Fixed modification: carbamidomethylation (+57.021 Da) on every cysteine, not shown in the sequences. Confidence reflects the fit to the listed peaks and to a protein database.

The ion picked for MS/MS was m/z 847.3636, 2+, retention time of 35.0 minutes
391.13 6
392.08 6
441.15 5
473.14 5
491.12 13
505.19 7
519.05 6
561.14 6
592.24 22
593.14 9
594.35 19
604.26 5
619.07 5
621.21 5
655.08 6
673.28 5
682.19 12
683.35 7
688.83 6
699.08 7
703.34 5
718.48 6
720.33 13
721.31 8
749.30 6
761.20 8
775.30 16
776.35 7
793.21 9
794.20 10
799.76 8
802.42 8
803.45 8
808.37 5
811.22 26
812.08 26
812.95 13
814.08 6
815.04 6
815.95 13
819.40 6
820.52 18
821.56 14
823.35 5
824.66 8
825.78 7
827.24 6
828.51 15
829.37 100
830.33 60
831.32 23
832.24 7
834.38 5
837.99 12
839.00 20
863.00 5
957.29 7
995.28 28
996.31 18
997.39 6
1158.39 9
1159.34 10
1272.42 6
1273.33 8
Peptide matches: {"GSNYNYFQQSNTDR": "confident, 99%"}
Monoisotopic mass: 1692.7128 Da; Precursor error: -0.1 ppm; Explained intensity: 43%; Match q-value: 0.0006
Peak assignments: {"829.37": "b7-NH3", "830.33": "b7-NH3+i", "995.28": "y8", "592.24": "y5", "996.31": "y8+i", "775.30": "y12²⁺", "720.33": "y6", "682.19": "b6-NH3", "1158.39": "y9", "593.14": "y5+i", "505.19": "y4", "699.08": "b6", "957.29": "b8-NH3", "1272.42": "y10", "718.48": "y11²⁺", "519.05": "b5-NH3", "391.13": "y3"}

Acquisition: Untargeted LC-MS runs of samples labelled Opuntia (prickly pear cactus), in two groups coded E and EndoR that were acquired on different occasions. Digested with trypsin. The peptide ions were fragmented by CID. Expect fragment mass errors of up to 0.5 m/z.